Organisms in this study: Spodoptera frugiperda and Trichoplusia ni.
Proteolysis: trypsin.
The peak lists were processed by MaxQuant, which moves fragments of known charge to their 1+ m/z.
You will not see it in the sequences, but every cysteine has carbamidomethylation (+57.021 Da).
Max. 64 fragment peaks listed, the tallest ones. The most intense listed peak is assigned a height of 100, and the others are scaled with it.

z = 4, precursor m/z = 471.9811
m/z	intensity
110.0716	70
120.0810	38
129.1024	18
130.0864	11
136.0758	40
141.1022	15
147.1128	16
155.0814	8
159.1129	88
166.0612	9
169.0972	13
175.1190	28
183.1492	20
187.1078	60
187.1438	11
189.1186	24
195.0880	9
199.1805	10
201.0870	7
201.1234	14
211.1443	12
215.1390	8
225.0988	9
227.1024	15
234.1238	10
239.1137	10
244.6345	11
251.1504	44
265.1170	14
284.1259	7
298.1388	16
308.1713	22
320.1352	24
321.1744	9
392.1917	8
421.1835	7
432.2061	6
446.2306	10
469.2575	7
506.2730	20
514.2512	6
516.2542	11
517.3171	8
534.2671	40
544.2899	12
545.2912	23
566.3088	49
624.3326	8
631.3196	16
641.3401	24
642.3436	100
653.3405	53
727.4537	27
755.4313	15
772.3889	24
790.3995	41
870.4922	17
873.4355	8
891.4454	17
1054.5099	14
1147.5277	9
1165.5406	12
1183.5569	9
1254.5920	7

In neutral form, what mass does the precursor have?
Multiplying (m/z − 1.00728) by 4 gives a neutral mass of 1883.895 Da.

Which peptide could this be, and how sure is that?
LHGPEPAEYTHSPFFR (prob. 99%)

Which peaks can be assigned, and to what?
[(175.1190, "y1"), (469.2575, "y3"), (566.3088, "y4"), (653.3405, "y5"), (790.3995, "y6"), (891.4454, "y7"), (446.2306, "y7++"), (1054.5099, "y8"), (1183.5569, "y9"), (1254.5920, "y10"), (251.1504, "b2"), (308.1713, "b3"), (534.2671, "b5"), (631.3196, "b6"), (772.3889, "y6-H2O"), (873.4355, "y7-H2O"), (1165.5406, "y9-H2O"), (516.2542, "b5-H2O"), (506.2730, "a5"), (141.1022, "PA-CO internal"), (155.0814, "GP internal"), (169.0972, "PA internal"), (195.0880, "HG internal"), (201.0870, "AE internal"), (225.0988, "HS internal"), (227.1024, "PE internal"), (239.1137, "TH internal"), (265.1170, "YT internal"), (284.1259, "GPE internal"), (298.1388, "EPA internal"), (421.1835, "HGPE internal"), (110.0716, "Imm-H"), (120.0810, "Imm-F"), (136.0758, "Imm-Y")]

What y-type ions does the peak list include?
y1, y3, y4, y5, y6, y7, y8, y9 and y10.

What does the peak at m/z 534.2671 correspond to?
What appears at m/z 534.2671 is b5, namely the first 5 residues (LHGPE), charge 1+.

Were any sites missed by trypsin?
It has none.

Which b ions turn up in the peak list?
b2, b3, b5 and b6.